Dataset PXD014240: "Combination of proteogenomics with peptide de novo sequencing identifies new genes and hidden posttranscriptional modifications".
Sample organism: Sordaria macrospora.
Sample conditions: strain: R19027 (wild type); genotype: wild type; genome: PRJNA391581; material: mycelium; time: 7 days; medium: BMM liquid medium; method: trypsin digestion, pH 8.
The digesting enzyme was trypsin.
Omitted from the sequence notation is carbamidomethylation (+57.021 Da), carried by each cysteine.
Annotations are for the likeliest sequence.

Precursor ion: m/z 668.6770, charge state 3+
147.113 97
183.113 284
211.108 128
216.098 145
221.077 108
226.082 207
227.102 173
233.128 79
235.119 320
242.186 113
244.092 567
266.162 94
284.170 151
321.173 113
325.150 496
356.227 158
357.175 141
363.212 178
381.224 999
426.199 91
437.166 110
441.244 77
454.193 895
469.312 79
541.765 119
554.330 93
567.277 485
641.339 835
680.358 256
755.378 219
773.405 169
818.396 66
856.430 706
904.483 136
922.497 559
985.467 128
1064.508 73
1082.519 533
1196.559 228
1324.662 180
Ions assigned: 147.113: y_1 +K, 284.170: y_2 +H, 381.224: y_3 +P, 641.339: y_5 +PY, 321.173: y_5++, 755.378: y_6 +N, 856.430: y_7 +T, 985.467: y_8 +E, 1082.519: y_9 +P, 541.765: y_9++, 1196.559: y_10 +N, 1324.662: y_11 +K, 211.108: b_2 +(-17.03)-QV, 325.150: b_3 +N, 454.193: b_4 +E, 567.277: b_5 +L, 680.358: b_6 +L, 922.497: b_8 +KN, 266.162: y_2-H2O, 363.212: y_3-H2O, 1064.508: y_9-H2O, 437.166: b_4-NH3, 904.483: b_8-H2O, 183.113: a_2, 426.199: a_4, 216.098: internal TN, 226.082: internal NE-H2O, 227.102: internal PE, 235.119: internal PH, 242.186: internal LK, 244.092: internal NE, 356.227: internal LKN, 357.175: internal NEL, 469.312: internal LLKN
First choice: (-17.03)-QVNELLKNPETNPYPHK (0.99)
Mods: cyclisation to pyroglutamate on the N-terminus
Elemental formula: C90H138N24O28
Mass error: -1.0 ppm
Matched intensity: 94%
Bonds covered: 14 of 16
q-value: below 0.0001
Protein match: lysine--tRNA ligase (SMACR_01083, A0A8S8ZWU0)
Protein positions: 85-101
Species: Sordaria macrospora
Measured neutral mass: 2003.009 Da